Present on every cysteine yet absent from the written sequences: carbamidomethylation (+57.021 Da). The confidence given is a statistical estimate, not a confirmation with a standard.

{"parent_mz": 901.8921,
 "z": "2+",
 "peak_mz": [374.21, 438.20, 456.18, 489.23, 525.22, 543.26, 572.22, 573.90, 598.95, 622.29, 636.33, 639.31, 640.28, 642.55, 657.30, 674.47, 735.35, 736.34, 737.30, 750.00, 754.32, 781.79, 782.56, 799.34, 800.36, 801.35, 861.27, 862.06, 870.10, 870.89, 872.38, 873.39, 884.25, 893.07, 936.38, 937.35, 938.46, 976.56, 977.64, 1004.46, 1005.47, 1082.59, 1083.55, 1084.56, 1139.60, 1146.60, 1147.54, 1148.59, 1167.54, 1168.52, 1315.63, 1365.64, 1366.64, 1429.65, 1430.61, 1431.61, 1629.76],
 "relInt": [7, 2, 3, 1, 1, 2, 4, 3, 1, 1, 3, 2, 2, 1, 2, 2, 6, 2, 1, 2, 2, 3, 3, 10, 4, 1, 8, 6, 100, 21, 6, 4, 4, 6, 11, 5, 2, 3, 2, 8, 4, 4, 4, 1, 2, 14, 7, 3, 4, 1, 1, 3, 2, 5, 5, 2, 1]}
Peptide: (-17.03)-QESQSNPLHYM(+15.99)DQAR
Certainty: 99%
Close rivals: none in contention
Modifications: cyclisation to pyroglutamate on the N-terminus and oxidation on M11
Formula: C74H111N23O28S
Precursor mass error: +0.4 ppm
Bonds covered: 10 of 14
Order taken from the database: Q1-E2, S3-Q4, Q13-R15
Fragment matches: 374.21 y3, 438.20 b4-H2O, 456.18 b4, 489.23 y4, 525.22 b5-H2O, 543.26 b5, 573.90 y9²⁺, 636.33 y5, 640.28 b6-NH3, 657.30 b6, 674.47 y11²⁺, 754.32 b7, 781.79 y13²⁺, 799.34 y6, 800.36 y6 iso1, 893.07 parent-H2O²⁺, 936.38 y7, 937.35 y7 iso1, 976.56 a9, 1004.46 b9, 1005.47 b9 iso1, 1146.60 y9, 1147.54 y9 iso1, 1167.54 b10, 1168.52 b10 iso1, 1429.65 b12, 1430.61 b12 iso1

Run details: The sample material stems from Arabidopsis thaliana. Digested with trypsin. Note that the instrument was LTQ Orbitrap Velos. Low-resolution MS/MS; allow 0.5 m/z on fragment masses.